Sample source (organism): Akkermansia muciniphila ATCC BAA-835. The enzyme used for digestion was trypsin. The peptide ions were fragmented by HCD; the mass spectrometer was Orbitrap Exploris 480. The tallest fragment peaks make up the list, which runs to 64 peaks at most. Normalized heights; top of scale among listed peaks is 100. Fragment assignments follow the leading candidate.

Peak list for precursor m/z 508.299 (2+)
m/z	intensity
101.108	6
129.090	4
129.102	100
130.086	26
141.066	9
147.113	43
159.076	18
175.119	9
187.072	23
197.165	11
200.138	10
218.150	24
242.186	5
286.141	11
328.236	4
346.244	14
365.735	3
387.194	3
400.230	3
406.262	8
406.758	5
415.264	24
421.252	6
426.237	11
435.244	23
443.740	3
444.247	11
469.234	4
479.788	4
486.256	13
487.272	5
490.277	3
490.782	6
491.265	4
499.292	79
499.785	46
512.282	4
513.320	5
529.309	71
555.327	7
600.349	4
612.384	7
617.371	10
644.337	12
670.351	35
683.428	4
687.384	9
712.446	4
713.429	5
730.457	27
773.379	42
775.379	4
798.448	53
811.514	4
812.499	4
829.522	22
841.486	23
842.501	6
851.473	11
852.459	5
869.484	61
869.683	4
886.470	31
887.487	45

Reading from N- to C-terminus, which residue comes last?
K = lysine.

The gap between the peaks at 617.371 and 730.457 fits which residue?
Subtraction gives 113.086, which matches the residue mass of leucine or isoleucine (L/I) (113.084).

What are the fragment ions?
* 147.113 = y1 +K
* 218.150 = y2 +A
* 346.244 = y3 +K
* 617.371 = y5 +RD
* 730.457 = y6 +I
* 365.735 = y6++
* 829.522 = y7 +V
* 415.264 = y7++
* 479.788 = y8++ +E
* 187.072 = b2 +GE
* 286.141 = b3 +V
* 555.327 = b5 +IR
* 670.351 = b6 +D
* 798.448 = b7 +K
* 869.484 = b8 +A
* 435.244 = b8++
* 129.102 = y1-H2O
* 130.086 = y1-NH3
* 200.138 = y2-H2O
* 328.236 = y3-H2O
* 444.247 = y4-NH3
* 600.349 = y5-NH3
* 712.446 = y6-H2O
* 713.429 = y6-NH3
* 811.514 = y7-H2O
* 812.499 = y7-NH3
* 406.262 = y7-H2O++
* 406.758 = y7-NH3++
* 851.473 = b8-H2O
* 852.459 = b8-NH3
* 426.237 = b8-H2O++
* 159.076 = a2
* 841.486 = a8
* 499.292 = precursor-H2O++
* 499.785 = precursor-NH3++
* 400.230 = internal RDK
* 101.108 = immonium K

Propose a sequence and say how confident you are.
#1 GEVIRDKAK (prob. 99%)
Likely co-fragmented peptide: KIEDPKER (2+, m/z 507.78): y1 175.119, b2 242.186, b4 486.256, y4 529.309, y5 644.337, y6 773.379